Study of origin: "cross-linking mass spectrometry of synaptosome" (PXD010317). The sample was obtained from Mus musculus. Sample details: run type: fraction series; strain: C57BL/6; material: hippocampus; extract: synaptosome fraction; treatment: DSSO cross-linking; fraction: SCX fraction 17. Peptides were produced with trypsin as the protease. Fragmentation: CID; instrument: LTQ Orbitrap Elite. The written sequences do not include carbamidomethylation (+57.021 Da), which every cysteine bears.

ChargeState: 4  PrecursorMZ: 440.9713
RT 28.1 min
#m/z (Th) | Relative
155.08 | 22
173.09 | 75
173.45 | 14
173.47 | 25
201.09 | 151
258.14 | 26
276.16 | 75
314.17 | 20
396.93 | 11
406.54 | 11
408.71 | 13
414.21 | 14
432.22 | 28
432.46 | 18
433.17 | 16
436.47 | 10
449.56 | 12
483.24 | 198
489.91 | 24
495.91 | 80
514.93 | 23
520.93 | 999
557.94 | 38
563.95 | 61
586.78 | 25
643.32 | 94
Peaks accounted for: {"276.16": "y2", "406.54": "y10 3+", "449.56": "y11 3+", "483.24": "y12 3+", "520.93": "y13 3+", "563.95": "y14 3+", "201.09": "b2", "314.17": "b3", "495.91": "b13 3+", "258.14": "y2-H2O", "173.09": "a2", "436.47": "p-H2O 4+"}
Best candidate: AEITETQRKPSEDEK
Estimated probability: 90%
Mods: none; Chemical formula: C72H121N21O30; Theoretical neutral mass: 1759.8588 Da; Error: -1.5 ppm; Protein's organism: Mus musculus; Order taken from the database: T6-D13, E14-K15